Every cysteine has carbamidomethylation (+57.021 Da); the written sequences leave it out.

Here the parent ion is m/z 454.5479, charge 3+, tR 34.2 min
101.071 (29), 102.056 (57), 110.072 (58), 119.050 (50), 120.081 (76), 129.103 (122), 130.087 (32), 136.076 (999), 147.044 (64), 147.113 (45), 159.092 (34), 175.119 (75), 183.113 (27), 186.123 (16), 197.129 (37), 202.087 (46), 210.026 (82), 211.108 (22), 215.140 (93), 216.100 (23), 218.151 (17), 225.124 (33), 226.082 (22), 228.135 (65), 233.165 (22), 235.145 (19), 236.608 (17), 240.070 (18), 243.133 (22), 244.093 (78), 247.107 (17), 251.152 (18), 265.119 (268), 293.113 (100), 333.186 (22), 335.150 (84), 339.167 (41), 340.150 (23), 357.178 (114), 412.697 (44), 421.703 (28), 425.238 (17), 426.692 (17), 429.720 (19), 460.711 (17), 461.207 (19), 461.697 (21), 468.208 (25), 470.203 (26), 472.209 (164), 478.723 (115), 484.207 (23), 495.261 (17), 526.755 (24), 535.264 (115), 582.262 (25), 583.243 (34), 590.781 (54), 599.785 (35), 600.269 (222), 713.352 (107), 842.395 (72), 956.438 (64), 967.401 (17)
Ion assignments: 175.119 y1; 335.150 y2; 472.209 y3; 236.608 y3 2+; 600.269 y4; 713.352 y5; 357.178 y5 2+; 842.395 y6; 421.703 y6 2+; 956.438 y7; 478.723 y7 2+; 535.264 y8 2+; 599.785 y9 2+; 293.113 b2; 583.243 y4-NH3; 412.697 y6-H2O 2+; 526.755 y8-NH3 2+; 590.781 y9-H2O 2+; 265.119 a2; 215.140 int EL-CO; 216.100 int NE-CO; 225.124 int EL-H2O; 226.082 int NE-H2O; 228.135 int LN; 243.133 int EL; 244.093 int NE; 101.071 imm Q; 102.056 imm E; 110.072 imm H; 136.076 imm Y
Assignment: YELNEIQHCR [0.99]
Modifications: only the fixed ones
Cleavages seen: 9 of 9
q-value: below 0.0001
Organism: Ectocarpus siliculosus
Order not shown by the fragments: none

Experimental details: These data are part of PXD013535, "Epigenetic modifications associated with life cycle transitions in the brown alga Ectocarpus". Sample origin: Ectocarpus siliculosus. Enzymatic digestion was performed using trypsin. Run on Q Exactive HF-X, fragmented with HCD.